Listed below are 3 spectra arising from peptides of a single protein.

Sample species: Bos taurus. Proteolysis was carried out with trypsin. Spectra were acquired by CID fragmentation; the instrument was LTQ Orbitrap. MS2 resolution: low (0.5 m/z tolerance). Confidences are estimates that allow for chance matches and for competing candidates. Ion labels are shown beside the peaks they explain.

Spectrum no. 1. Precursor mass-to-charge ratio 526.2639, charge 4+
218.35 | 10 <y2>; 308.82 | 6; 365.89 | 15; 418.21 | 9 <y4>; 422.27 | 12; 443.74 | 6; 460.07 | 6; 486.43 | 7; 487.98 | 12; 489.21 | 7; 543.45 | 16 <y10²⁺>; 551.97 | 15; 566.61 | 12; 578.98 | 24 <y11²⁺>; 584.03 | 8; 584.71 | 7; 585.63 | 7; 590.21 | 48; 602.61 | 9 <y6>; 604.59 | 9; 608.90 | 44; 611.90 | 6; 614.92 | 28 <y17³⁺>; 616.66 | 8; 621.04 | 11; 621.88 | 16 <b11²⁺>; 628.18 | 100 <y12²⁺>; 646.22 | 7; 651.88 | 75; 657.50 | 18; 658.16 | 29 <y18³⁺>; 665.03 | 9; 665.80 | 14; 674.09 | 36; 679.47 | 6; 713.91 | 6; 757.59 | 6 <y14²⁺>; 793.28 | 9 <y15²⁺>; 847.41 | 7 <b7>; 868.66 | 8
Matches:
* MEEKAEEVAPKEELAAEAK, very high, 99%

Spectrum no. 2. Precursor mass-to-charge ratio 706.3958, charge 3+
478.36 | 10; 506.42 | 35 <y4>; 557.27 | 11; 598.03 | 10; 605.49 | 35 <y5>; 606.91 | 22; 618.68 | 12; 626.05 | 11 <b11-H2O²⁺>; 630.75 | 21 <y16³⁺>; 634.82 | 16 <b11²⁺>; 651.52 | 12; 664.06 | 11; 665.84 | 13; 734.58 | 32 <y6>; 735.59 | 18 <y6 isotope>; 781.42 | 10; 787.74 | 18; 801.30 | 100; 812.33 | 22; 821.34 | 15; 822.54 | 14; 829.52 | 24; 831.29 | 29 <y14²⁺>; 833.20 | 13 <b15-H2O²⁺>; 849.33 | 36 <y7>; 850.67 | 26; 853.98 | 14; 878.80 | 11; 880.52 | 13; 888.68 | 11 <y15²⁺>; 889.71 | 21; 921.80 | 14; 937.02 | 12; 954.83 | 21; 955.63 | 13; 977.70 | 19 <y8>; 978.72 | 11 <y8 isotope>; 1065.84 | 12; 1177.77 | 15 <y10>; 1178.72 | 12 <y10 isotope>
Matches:
* VELDKKVQSLQDEVAFLR, very high, 99%

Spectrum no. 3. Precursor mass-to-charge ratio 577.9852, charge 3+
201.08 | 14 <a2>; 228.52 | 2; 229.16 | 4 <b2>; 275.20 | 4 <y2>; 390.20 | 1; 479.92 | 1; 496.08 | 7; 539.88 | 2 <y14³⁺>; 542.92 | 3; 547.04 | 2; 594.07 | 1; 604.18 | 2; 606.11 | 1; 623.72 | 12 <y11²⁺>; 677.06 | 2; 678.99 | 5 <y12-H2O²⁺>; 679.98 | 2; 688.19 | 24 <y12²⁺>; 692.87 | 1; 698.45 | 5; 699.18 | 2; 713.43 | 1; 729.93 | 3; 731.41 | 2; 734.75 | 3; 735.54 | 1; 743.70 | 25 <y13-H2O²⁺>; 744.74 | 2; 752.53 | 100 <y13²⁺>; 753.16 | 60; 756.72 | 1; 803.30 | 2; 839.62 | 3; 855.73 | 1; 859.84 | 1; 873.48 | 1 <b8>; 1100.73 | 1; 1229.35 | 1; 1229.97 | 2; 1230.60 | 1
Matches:
* DIEESSLVKVELDKK, very high, 99%

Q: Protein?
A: Neurofilament medium polypeptide (NEFM, O77788).

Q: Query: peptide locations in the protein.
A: DIEESSLVKVELDKK (209-223), VELDKKVQSLQDEVAFLR (218-235), MEEKAEEVAPKEELAAEAK (593-611).

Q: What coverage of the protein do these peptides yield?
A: Coverage 5% (46/926 residues).